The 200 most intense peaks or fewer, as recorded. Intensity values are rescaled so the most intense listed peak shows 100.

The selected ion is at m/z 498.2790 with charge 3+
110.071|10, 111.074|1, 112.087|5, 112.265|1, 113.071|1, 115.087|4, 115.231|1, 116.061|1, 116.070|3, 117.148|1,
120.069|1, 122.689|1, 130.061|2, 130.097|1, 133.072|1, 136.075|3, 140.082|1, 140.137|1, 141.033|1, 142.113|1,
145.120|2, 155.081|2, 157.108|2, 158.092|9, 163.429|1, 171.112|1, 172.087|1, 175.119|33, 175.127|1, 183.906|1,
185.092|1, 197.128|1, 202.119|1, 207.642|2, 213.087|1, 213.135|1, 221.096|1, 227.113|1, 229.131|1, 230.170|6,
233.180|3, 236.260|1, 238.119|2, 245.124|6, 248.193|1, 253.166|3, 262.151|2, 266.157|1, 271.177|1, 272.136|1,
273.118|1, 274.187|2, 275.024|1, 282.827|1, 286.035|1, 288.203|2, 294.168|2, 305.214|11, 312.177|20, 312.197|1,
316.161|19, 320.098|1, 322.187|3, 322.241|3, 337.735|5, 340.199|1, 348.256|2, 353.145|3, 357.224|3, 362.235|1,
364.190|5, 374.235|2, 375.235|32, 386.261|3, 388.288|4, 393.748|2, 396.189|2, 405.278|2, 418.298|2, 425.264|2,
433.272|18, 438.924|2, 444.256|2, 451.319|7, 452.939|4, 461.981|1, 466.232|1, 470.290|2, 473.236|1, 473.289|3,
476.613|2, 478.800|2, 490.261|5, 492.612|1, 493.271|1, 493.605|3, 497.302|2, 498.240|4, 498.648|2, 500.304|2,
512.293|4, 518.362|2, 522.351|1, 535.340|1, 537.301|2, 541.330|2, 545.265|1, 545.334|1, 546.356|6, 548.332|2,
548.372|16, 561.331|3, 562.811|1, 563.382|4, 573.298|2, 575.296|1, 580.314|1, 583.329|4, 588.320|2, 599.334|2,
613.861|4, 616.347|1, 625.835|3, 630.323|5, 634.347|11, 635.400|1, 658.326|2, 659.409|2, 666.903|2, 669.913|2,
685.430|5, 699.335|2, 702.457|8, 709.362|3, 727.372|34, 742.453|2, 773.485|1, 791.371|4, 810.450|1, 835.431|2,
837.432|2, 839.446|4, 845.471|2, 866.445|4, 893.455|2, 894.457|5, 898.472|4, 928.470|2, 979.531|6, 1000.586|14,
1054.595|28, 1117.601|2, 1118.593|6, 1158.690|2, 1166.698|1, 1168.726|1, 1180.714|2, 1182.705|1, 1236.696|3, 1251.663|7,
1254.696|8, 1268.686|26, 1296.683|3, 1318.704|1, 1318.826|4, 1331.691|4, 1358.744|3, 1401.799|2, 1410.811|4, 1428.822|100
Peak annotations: 727.372: y7-CH4SO; 175.119: y1; 375.235: y3; 1054.595: b7-CH4SO; 433.272: b1; 305.214: whole tag; 158.092: y1-NH3; 702.457: b3; 245.124: y2-NH3; 546.356: b2; 1118.593: b7; 490.261: y4; 364.190: y7-CH4SO 2+; 685.430: b3-NH3; 112.087: imm(R-NH3); 630.323: y6-CH4SO; 791.371: y7; 357.224: y3-H2O; 262.151: y2; 405.278: a1; 518.362: a2; 573.298: y5-CH4SO; 396.189: y7 2+; 157.108: y1-H2O; 616.347: b8 2+; 1318.704: b9; 473.236: y4-NH3
Match: [+304.2071]-QLRPGM[+15.9949]DLSR [0.99]
Chemical formula: C56[13C]7H110N18[15N]2O19S; Backbone bonds with an ion: 7 of 9; Precursor neutral mass: 1491.815 Da

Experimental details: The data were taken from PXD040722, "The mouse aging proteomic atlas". The sample analysed here came from Mus musculus. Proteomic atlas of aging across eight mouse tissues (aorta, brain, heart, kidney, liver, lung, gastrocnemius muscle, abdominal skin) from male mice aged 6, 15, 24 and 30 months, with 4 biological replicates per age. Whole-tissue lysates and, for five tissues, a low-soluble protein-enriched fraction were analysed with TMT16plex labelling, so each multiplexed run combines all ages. Experimental condition: strain: C57BL/6J; genotype: wild type; mixed in run: ages 6, 15, 24 and 30 months. The proteins underwent trypsin digestion. The instrument in this experiment was Orbitrap Fusion Lumos.